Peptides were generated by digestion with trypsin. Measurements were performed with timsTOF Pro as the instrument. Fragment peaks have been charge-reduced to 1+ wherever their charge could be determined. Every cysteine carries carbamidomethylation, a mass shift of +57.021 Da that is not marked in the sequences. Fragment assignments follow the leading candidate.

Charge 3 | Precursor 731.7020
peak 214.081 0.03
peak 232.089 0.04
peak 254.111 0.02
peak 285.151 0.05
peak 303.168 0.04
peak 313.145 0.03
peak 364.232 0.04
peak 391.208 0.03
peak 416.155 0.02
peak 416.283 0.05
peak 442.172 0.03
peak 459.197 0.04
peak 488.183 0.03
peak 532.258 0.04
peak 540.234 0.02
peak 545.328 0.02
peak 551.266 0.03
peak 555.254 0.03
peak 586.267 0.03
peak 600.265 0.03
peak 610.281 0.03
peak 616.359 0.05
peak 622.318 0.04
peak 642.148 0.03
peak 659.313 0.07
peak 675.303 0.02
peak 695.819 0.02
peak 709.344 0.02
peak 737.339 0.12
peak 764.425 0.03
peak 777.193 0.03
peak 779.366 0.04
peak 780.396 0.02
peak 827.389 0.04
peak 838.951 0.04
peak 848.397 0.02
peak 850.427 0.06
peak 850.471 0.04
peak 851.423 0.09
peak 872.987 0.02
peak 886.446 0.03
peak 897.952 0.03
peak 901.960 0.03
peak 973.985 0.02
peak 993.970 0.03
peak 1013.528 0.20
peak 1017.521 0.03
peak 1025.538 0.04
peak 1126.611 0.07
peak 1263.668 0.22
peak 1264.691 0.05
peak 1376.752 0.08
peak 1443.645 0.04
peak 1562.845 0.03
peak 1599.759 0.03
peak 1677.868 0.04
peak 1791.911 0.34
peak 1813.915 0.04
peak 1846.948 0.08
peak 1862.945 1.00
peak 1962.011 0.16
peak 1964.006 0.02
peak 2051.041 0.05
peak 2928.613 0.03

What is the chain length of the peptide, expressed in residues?
Residue count: 20.

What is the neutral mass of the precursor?
The value is 2192.084 Da, the product of (m/z − 1.00728) and 3.

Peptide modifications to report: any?
No modification to report.

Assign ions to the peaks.
y4 at 416.28, y5 at 545.33, y6 at 616.36, y8 at 850.47, y9 at 1013.53, y10 at 1126.61, y11 at 1263.67, y12 at 1376.75, y13 at 1562.85, y14^2 at 838.95, y15 at 1791.91, y16 at 1862.95, y17 at 1962.01, b3 at 232.09, b3-H2O at 214.08, b4-H2O at 313.15, int(IHI) at 364.23, int(DNW) at 416.16

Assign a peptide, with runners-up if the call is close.
SGSVADNWIHIYSFAEGLVK
Reliability: confident